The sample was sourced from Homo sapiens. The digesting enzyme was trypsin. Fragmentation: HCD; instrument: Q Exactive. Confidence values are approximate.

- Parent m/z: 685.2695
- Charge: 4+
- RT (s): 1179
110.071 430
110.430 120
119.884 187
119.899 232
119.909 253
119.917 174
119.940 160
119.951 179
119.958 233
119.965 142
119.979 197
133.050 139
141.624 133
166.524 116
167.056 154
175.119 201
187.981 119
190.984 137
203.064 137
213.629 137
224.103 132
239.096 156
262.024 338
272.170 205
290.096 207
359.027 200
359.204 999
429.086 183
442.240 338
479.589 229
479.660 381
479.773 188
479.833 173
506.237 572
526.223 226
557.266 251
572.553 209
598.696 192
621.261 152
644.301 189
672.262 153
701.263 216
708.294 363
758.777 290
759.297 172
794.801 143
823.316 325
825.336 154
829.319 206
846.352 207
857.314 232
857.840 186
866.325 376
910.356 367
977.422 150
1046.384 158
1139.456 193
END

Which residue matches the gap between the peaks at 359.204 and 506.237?
The two peaks differ by 147.033; this matches methionine (M) with oxidation, residue mass 147.035.

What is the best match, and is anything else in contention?
SSDVHSSGSSDAHM[Oxidation]DASGPSDSDM[Oxidation]PSR, confident

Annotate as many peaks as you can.
110.07 -> imm(H), 175.12 -> y1, 290.10 -> b3, 359.20 -> y3, 442.24 -> y4-CH4SO, 506.24 -> y4, 526.22 -> b5, 557.27 -> y5-CH4SO, 621.26 -> y5, 701.26 -> b14++, 708.29 -> y6, 758.78 -> b15++, 823.32 -> y7, 846.35 -> y8-CH4SO, 857.31 -> b18-H2O++, 866.33 -> b18++, 910.36 -> y8, 1046.38 -> b11

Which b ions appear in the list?
b3, b5, b11, b14, b15 and b18.

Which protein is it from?
U2 snRNP-associated SURP motif-containing protein (U2SURP, O15042), residues 18 to 44.